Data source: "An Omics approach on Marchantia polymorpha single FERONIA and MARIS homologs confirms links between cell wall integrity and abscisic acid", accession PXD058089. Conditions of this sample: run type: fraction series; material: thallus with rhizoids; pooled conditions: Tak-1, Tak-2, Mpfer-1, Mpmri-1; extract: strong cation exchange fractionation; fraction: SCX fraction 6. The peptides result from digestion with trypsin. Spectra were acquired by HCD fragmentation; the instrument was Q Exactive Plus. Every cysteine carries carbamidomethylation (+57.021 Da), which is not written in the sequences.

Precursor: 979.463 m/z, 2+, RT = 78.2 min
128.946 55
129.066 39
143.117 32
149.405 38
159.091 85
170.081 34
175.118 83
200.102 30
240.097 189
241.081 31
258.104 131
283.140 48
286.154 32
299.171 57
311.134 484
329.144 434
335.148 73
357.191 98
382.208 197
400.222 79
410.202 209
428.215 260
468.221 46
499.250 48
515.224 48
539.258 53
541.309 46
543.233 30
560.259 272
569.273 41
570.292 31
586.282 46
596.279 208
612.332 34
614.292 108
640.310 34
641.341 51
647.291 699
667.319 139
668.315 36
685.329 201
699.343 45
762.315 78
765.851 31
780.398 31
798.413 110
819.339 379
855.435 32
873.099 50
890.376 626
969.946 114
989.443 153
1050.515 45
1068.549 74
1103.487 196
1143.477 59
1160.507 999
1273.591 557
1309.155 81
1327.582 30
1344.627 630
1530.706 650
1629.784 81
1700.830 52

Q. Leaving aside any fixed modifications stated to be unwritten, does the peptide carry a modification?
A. Negative.

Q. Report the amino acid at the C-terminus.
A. R, arginine.

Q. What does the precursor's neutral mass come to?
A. 1956.911 Da [(m/z − 1.00728) × 2].

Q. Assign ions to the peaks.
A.
  175.118 y1 +R
  335.148 y2 +C
  560.259 y4 +PQ
  647.291 y5 +S
  762.315 y6 +D
  819.339 y7 +G
  890.376 y8 +A
  989.443 y9 +V
  1103.487 y10 +N
  1160.507 y11 +G
  1273.591 y12 +L
  1344.627 y13 +A
  1530.706 y14 +W
  765.851 y14(2+)
  1629.784 y15 +V
  258.104 b2 +EQ
  329.144 b3 +A
  428.215 b4 +V
  614.292 b5 +W
  685.329 b6 +A
  798.413 b7 +L
  855.435 b8 +G
  1068.549 b10 +NV
  543.233 y4-NH3
  1143.477 y11-NH3
  240.097 b2-H2O
  241.081 b2-NH3
  311.134 b3-H2O
  410.202 b4-H2O
  596.279 b5-H2O
  667.319 b6-H2O
  780.398 b7-H2O
  129.066 int(AG)
  200.102 int(QA)
  286.154 int(VW)
  299.171 int(QAV)
  357.191 int(AVW)
  159.091 Imm-W

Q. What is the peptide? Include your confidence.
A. EQAVWALGNVAGDSPQCR, probability 99%

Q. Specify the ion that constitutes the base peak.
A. The peak at m/z 1160.507 comes from y11, that is, the last 11 residues (GNVAGDSPQCR), charge 1+.